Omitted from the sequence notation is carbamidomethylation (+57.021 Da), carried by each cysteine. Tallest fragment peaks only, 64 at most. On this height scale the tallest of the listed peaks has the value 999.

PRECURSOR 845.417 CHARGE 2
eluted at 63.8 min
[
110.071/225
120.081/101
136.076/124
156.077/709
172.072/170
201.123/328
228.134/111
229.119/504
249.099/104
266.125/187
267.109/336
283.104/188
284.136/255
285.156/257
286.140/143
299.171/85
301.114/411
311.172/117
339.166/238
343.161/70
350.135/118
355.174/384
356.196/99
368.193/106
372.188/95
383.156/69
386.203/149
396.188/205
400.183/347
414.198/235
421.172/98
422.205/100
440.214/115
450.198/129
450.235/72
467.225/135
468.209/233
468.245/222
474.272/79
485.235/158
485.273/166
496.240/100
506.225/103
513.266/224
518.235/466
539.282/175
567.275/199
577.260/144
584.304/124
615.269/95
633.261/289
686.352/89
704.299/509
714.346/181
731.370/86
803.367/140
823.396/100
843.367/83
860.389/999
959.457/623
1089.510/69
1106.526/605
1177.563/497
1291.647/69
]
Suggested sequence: VEGNLAFVGVADYAQH (very strong)
Chemical formula: C76H112N20O24; Calculated mass: 1688.8158 Da; Bond coverage: 14 of 15; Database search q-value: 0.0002
Fragment assignments:
[
110.071/225 <H immonium>
120.081/101 <F immonium>
136.076/124 <Y immonium>
156.077/709 <y1>
172.072/170 <internal-GN>
201.123/328 <a2>
228.134/111 <internal-NL>
229.119/504 <b2>
249.099/104 <?>
266.125/187 <y2-18>
267.109/336 <y2-17>
283.104/188 <internal-EGN-18>
284.136/255 <y2>
285.156/257 <internal-GNL>
286.140/143 <b3>
299.171/85 <internal-NLA>
301.114/411 <internal-EGN>
311.172/117 <?>
339.166/238 <?>
343.161/70 <internal-GVAD>
350.135/118 <internal-ADY>
355.174/384 <y3>
356.196/99 <?>
368.193/106 <?>
372.188/95 <a4>
383.156/69 <b4-17>
386.203/149 <?>
396.188/205 <?>
400.183/347 <b4>
414.198/235 <internal-EGNL>
421.172/98 <internal-ADYA>
422.205/100 <?>
440.214/115 <?>
450.198/129 <?>
450.235/72 <?>
467.225/135 <?>
468.209/233 <?>
468.245/222 <?>
474.272/79 <?>
485.235/158 <?>
485.273/166 <a5>
496.240/100 <b5-17>
506.225/103 <?>
513.266/224 <b5>
518.235/466 <y4>
539.282/175 <?>
567.275/199 <b6-17>
577.260/144 <?>
584.304/124 <b6>
615.269/95 <?>
633.261/289 <y5>
686.352/89 <?>
704.299/509 <y6>
714.346/181 <b7-17>
731.370/86 <b7>
803.367/140 <y7>
823.396/100 <?>
843.367/83 <y8-17>
860.389/999 <y8>
959.457/623 <y9>
1089.510/69 <?>
1106.526/605 <y10>
1177.563/497 <y11>
1291.647/69 <?>
]

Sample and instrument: Enzymatic digestion was performed using trypsin. Fragmentation by HCD; spectra measured on Orbitrap Exploris 480.